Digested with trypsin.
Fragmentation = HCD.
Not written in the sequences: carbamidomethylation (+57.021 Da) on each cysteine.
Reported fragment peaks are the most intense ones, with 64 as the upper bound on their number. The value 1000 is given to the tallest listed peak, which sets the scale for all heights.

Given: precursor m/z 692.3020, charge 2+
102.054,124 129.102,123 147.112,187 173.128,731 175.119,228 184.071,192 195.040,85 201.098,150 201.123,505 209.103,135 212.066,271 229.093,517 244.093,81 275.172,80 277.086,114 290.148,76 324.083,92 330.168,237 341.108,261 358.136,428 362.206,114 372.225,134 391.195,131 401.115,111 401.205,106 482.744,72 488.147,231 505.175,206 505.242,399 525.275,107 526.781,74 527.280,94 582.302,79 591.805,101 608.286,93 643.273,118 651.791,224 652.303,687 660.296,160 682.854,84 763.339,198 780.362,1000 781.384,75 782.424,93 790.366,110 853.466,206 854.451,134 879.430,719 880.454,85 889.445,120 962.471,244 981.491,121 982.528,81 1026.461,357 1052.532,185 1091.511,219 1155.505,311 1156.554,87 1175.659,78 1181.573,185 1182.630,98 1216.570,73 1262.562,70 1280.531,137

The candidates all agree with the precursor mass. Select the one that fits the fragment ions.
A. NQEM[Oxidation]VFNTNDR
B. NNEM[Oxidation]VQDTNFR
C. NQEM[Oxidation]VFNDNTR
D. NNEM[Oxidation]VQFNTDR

Answer D: NNEM[Oxidation]VQFNTDR.

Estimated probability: 99%
Peak identities: imm. E = 102.054; y1 = 175.119; a2 = 201.098; b2-NH3 = 212.066; b2 = 229.093; int NE = 244.093; int EM[Oxidation] = 277.086; y2 = 290.148; b3-NH3 = 341.108; b3 = 358.136; y3 = 391.195; b4-NH3 = 488.147; b4 = 505.175; y4 = 505.242; y5 = 652.303; y6-NH3 = 763.339; y6 = 780.362; y7 = 879.430; y8-CH4SO = 962.471; y8 = 1026.461; y9-CH4SO = 1091.511; y9 = 1155.505